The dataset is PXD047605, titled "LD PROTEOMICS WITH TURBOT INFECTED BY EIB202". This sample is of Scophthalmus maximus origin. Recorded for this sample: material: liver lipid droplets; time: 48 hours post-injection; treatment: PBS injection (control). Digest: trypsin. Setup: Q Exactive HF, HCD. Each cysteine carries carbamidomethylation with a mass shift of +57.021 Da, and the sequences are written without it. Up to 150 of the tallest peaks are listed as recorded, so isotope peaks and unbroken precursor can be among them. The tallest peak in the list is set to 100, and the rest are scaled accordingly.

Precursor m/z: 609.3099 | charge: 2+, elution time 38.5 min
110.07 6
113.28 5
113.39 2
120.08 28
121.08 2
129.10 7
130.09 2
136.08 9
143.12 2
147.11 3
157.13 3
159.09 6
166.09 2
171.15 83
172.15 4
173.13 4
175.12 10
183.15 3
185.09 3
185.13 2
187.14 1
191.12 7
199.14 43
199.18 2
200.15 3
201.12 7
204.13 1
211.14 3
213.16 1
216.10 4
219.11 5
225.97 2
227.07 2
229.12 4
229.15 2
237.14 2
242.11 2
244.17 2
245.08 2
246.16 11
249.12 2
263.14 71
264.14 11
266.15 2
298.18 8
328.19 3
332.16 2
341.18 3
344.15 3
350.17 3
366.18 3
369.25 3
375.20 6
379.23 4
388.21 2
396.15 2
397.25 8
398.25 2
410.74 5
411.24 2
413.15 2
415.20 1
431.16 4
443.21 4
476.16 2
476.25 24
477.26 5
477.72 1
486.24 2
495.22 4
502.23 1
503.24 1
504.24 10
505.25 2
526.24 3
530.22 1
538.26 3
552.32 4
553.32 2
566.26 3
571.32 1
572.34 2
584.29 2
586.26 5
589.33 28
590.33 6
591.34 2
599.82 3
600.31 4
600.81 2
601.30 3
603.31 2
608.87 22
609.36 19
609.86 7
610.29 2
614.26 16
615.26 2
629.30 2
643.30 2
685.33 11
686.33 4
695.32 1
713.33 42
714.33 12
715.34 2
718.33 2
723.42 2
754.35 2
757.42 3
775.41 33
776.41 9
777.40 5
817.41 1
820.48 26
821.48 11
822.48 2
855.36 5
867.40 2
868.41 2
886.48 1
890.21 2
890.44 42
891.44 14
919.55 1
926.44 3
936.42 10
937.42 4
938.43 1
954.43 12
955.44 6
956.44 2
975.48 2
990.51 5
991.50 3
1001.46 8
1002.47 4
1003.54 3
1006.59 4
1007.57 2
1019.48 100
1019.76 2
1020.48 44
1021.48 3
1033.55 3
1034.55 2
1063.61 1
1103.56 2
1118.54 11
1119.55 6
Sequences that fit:
- VVEDWLTEAR [firm, 99%]
Modified residues: none | Molecular formula: C54H84N14O18 | Precursor mass error: -2.9 ppm | Backbone bonds with an ion: 9 of 9 | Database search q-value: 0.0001 | Source protein: MICOS complex subunit MIC60 (immt, A0A2U9C7P0) | Organism: Scophthalmus maximus | Stretches of unproven order: none
Peak annotations:
* 1019.48 = y8
* 171.15 = a2
* 1020.48 = y8 isotope
* 199.14 = b2
* 890.44 = y7
* 775.41 = y6
* 589.33 = y5
* 476.25 = y4
* 891.44 = y7 isotope
* 1118.54 = y9
* 246.16 = y2
* 175.12 = y1
* 776.41 = y6 isotope
* 1001.46 = y8-H2O
* 201.12 = int(VE-CO)
* 159.09 = imm W
* 1119.55 = y9 isotope
* 590.33 = y5 isotope
* 375.20 = y3
* 431.16 = int(EDW)
* 1002.47 = y8-H2O isotope
* 443.21 = b4
* 229.12 = int(VE)
* 600.31 = prec-H2O^2
* 172.15 = a2 isotope
* 344.15 = int(VED)
* 328.19 = b3
* 200.15 = b2 isotope
* 1021.48 = y8 2nd isotope
* 245.08 = int(ED)
* 413.15 = int(EDW-H2O)
* 591.34 = y5 2nd isotope
* 227.07 = int(ED-H2O)
* 571.32 = y5-H2O
* 530.22 = int(VEDW)